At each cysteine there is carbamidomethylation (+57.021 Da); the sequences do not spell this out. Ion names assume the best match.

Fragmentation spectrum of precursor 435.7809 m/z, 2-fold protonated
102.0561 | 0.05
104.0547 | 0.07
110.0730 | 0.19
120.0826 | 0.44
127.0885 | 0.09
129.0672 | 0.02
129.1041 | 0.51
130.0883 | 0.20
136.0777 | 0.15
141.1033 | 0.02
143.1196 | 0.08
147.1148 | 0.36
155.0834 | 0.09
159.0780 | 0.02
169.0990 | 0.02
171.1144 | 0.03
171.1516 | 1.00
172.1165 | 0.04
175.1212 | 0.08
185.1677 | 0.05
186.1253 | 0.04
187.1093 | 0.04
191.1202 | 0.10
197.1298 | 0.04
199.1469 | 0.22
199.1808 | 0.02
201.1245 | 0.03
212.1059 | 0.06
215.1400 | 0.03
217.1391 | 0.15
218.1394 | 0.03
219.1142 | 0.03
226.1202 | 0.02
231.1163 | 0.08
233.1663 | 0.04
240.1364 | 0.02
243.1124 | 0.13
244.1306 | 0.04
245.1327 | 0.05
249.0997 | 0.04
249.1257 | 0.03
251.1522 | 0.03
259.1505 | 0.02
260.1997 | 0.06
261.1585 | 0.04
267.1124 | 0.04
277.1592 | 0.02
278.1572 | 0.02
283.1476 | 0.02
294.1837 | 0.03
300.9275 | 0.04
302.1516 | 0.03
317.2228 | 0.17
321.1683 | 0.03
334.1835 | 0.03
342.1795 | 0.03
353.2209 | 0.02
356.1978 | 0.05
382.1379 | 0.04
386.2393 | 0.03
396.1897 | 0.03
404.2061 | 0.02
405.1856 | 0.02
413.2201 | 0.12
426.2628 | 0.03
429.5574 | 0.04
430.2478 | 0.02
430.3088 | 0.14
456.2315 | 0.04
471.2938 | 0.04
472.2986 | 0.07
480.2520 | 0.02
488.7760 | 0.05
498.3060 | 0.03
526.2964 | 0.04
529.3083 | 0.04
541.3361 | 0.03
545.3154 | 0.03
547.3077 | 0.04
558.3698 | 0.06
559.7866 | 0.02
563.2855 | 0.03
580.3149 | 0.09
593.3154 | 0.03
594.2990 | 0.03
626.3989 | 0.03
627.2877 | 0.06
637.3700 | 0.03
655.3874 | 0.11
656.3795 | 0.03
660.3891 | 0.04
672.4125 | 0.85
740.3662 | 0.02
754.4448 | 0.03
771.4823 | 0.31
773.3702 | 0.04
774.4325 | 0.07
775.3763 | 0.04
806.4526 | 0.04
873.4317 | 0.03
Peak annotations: 147.1148 y(1) +K, 260.1997 y(2) +L, 317.2228 y(3) +G, 430.3088 y(4) +L, 558.3698 y(5) +Q, 672.4125 y(6) +N, 771.4823 y(7) +V, 199.1469 b(2) +VV, 129.1041 y(1)-18, 130.0883 y(1)-17, 541.3361 y(5)-17, 655.3874 y(6)-17, 171.1516 a(2), 143.1196 internal-LG-28, 171.1144 internal-LG, 243.1124 internal-NQ, 342.1795 internal-VNQ, 356.1978 internal-NQL, 413.2201 internal-NQLG
Hits:
* VVNQLGLK	0.99
Modified residues: none
Elemental formula: C39H71N11O11
Theoretical neutral mass: 869.5335 Da
Error: +15.8 ppm
Matched intensity: 53%
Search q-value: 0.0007
Protein match: YqeG family HAD IIIA-type phosphatase (RAK27_15815, A0AAW9JWY3)
Residues: 78-85
Protein's organism: Carnobacterium maltaromaticum
Order taken from the database: none

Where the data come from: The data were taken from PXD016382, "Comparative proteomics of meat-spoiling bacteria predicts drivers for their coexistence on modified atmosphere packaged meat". Sample details: material: bacterial cells; medium: meat simulation medium; time: exponential growth phase. The digest was prepared with trypsin. For these measurements the instrument was Q Exactive HF-X and fragmentation was done by HCD.